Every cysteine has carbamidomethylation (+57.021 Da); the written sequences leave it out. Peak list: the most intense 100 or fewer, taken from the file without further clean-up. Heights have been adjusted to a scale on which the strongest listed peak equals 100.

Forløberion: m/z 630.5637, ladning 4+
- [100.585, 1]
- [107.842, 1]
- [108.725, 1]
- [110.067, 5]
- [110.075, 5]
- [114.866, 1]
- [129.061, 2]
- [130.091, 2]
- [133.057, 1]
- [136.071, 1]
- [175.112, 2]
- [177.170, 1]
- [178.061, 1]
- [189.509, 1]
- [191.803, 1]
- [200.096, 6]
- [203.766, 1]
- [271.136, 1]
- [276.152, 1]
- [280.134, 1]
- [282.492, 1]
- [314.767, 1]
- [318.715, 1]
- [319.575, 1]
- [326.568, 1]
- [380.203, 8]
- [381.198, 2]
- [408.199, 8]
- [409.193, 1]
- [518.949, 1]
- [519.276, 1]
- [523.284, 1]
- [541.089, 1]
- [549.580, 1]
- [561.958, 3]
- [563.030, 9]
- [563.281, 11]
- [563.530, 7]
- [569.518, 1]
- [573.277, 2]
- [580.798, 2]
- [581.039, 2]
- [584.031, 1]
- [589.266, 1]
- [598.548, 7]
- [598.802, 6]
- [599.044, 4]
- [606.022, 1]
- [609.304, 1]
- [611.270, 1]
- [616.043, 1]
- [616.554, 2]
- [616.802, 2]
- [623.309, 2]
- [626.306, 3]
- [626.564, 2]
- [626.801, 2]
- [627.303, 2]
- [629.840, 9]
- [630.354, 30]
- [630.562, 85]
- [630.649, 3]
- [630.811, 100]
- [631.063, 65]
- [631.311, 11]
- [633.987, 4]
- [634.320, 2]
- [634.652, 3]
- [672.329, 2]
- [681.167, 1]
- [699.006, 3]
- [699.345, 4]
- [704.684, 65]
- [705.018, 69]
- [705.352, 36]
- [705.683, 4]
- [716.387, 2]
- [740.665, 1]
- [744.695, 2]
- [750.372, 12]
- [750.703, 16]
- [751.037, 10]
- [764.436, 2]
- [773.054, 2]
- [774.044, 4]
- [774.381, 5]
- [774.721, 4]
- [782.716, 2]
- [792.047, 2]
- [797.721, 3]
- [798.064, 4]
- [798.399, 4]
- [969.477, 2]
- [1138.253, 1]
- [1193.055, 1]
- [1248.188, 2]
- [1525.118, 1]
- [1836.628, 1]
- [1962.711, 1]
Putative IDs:
1. GAAAHPDSEEQQQRLREAAEGLR 90%
Modifications: none; Formula: C102H167N37O38; Calculated monoisotopic mass: 2518.2273 Da; Error: -0.6 ppm; Matched intensity: 74%; Source protein: Talin-1 (TLN1, Q9Y490); Residues: 876-898; Organism: Homo sapiens
Annotated peaks:
- b4, 271.14
- a5, 380.20
- b5, 408.20
- y13+++, 518.95
- y14+++, 561.96
- y21++++, 598.55
- y21++++ 13C, 598.80
- b12++, 611.27
- p-NH3++++, 626.31
- p++++, 630.56
- p++++ 13C, 630.81
- p++++ 13C2, 631.06
- p++++ 13C3, 631.31
- y16+++, 633.99
- y16+++ 13C, 634.32
- y16+++ 13C2, 634.65
- y17+++, 672.33
- y18+++, 704.68
- y18+++ 13C, 705.02
- y18+++ 13C2, 705.35
- y18+++ 13C3, 705.68
- b21+++, 744.70
- y19+++, 750.37
- y19+++ 13C, 750.70
- y19+++ 13C2, 751.04
- y20+++, 774.04
- y20+++ 13C, 774.38
- y20+++ 13C2, 774.72
- y21+++, 797.72

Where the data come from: Sample origin: Homo sapiens. Enzymatic digestion was performed using trypsin. Dissociation method: HCD.